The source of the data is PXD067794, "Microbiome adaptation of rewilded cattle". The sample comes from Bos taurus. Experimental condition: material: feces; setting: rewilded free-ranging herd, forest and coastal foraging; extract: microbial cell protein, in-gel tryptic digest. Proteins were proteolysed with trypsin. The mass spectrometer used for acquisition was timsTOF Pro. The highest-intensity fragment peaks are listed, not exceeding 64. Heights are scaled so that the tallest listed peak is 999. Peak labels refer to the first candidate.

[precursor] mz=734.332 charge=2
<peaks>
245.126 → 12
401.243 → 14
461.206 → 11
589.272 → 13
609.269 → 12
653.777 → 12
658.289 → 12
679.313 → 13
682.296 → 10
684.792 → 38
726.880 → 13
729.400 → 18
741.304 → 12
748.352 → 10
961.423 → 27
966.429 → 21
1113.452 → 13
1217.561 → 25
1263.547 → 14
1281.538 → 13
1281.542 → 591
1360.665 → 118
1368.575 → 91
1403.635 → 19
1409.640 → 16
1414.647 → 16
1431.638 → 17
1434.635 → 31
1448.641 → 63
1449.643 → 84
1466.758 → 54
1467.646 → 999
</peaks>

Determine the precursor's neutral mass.
1466.649 Da, the result of (m/z minus 1.00728) times 2.

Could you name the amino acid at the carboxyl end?
R, arginine.

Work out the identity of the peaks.
y(5)+ at 679.313; y(8)+ at 966.429; y(9)+ at 1113.452; y(11)+ at 1281.542; y(12)+ at 1368.575; y(12)++ at 684.792; b(6)+ at 589.272; y(11)-H2O+ at 1263.547; p+ at 1467.646

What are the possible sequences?
VSPAM(ox)SAEDM(ox)ELR (0.90)

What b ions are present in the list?
b6.

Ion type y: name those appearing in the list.
y5, y8, y9, y11 and y12.

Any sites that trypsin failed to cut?
No, none.

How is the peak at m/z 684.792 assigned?
The signal at m/z 684.792 corresponds to y(12)++, namely the last 12 residues (SPAMSAEDMELR), charge 2+.